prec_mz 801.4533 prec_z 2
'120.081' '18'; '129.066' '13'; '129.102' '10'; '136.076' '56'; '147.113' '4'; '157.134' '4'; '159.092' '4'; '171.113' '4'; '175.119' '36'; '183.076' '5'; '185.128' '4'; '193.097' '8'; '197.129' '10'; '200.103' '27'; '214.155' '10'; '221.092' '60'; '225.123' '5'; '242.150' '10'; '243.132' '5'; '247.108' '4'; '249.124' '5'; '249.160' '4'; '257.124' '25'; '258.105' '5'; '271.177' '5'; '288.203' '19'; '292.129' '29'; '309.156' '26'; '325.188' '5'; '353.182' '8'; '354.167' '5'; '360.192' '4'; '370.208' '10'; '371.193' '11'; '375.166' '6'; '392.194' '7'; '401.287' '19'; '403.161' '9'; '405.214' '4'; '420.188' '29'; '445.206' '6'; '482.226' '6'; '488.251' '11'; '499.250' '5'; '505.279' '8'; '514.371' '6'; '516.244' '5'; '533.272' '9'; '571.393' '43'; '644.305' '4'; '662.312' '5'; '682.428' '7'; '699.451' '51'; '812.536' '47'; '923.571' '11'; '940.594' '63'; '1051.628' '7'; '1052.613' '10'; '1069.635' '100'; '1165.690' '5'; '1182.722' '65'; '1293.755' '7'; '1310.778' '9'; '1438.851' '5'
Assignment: YGAQLEQLQGLILR (99%)
Modifications: none
Chemical formula: C72H120N20O21
Calculated monoisotopic mass: 1600.8937 Da
Error: -1.0 ppm
From protein: Keratin 18 (KRT18, A0A8V1A2T7)
Protein positions: 332-345
Organism: Gallus gallus
Observed mass: 1600.892 Da
Order taken from the database: none
Assignments: 129.066 (internal GA), 136.076 (imm Y), 171.113 (internal GL), 175.119 (y1+), 193.097 (a2+), 200.103 (internal AQ), 214.155 (internal QL-CO), 221.092 (b2+), 225.123 (internal LE-H2O), 242.150 (internal QL), 243.132 (internal LE), 257.124 (internal GAQ), 271.177 (y2-NH3+), 288.203 (y2+), 292.129 (b3+), 353.182 (internal QLE-H2O), 370.208 (internal QLQ), 371.193 (internal QLE), 392.194 (a4+), 401.287 (y3+), 403.161 (b4-NH3+), 420.188 (b4+), 499.250 (internal QLEQ), 505.279 (a5+), 514.371 (y4+), 516.244 (b5-NH3+), 533.272 (b5+), 571.393 (y5+), 644.305 (b6-H2O+), 662.312 (b6+), 682.428 (y6-NH3+), 699.451 (y6+), 812.536 (y7+), 923.571 (y8-NH3+), 940.594 (y8+), 1051.628 (y9-H2O+), 1052.613 (y9-NH3+), 1069.635 (y9+), 1165.690 (y10-NH3+), 1182.722 (y10+), 1293.755 (y11-NH3+), 1310.778 (y11+), 1438.851 (y13+)

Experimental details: Taxonomy: Gallus gallus. Experimental condition: material: enrichment culture cell pellet from caecal digesta; treatment: 13C-labelled myo-inositol, 1 mM; dose: 1 mM; time: 8 hour incubation; medium: anaerobic minimal medium, 39 °C. Digestion of the proteins employed trypsin. The peptide ions were fragmented by HCD; the mass spectrometer was Q Exactive HF.